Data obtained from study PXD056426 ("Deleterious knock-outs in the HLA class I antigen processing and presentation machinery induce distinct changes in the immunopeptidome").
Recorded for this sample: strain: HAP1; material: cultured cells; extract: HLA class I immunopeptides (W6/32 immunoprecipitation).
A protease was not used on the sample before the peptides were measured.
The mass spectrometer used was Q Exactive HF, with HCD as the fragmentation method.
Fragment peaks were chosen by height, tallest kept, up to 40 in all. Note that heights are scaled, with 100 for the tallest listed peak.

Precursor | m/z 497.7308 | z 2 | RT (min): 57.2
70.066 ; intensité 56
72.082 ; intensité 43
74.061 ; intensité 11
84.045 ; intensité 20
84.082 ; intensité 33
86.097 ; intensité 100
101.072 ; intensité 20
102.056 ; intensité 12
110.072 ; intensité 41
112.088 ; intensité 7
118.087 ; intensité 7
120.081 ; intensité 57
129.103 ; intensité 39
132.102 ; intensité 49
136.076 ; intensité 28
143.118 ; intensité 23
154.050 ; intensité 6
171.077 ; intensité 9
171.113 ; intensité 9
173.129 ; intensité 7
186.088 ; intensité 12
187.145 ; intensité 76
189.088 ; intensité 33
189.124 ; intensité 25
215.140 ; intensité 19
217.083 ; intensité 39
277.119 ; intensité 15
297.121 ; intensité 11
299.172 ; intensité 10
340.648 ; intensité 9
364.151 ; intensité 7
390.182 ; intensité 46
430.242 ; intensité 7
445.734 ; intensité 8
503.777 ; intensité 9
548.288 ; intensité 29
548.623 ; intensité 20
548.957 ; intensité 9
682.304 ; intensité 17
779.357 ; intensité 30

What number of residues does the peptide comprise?
9 residues in total.

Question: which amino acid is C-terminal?
Leucine or isoleucine, written L/I.

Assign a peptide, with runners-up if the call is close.
SEFEGQQGL (95%)

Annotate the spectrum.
{"84.045": "immonium E-H2O", "86.097": "immonium L/I", "101.072": "immonium Q", "102.056": "immonium E", "120.081": "immonium F", "132.102": "y1", "171.113": "y2-H2O", "189.088": "a2", "189.124": "y2", "217.083": "b2", "299.172": "y3-H2O", "364.151": "b3"}

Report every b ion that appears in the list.
b2 and b3.

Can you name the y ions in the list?
y1 and y2.

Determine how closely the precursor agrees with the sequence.
Calc. m/z 497.7274, error +6.7 ppm.

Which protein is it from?
Zinc finger protein 540 (ZNF540, Q8NDQ6), residues 126 to 134.